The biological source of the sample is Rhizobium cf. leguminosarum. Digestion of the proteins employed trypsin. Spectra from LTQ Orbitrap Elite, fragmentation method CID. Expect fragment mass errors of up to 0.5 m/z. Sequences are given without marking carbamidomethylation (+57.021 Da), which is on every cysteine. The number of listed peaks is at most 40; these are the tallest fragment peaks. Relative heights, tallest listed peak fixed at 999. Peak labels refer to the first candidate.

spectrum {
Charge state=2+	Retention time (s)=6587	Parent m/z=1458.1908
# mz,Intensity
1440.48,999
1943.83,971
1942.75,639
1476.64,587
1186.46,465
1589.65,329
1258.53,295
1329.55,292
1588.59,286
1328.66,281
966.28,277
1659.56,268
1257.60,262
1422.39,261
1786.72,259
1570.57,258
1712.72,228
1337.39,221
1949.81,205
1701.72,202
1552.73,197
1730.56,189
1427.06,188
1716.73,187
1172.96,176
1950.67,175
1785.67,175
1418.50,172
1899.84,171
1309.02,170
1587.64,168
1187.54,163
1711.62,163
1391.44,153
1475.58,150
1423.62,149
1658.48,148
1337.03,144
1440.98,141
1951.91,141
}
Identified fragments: y9 = 966.28 | y11 = 1186.46 | y12 = 1257.60 | y13 = 1328.66 | y14 = 1475.58 | y15 = 1588.59 | y16 = 1716.73 | y18 = 1942.75 | y27^2 = 1337.03 | b15 = 1440.48 | b16 = 1587.64 | b17 = 1658.48 | b19 = 1786.72 | b20 = 1949.81 | b15-18 = 1422.39 | b18-18 = 1711.62 | b18-17 = 1712.72 | a18 = 1701.72 | b16-17 or y15-18 = 1570.57 | y11 iso1 = 1187.54 | y13 iso1 = 1329.55 | y15 iso1 = 1589.65 | b20 iso1 = 1950.67
Candidate peptides:
- ELGGDGATGTNPEQLFAAGYSACFLGALK | highly likely, 90%
Bonds covered: 10 of 28
Measured neutral mass: 2914.367 Da
Stretches of unproven order: E1-L2, G3-N11, P12-E13, S21-K29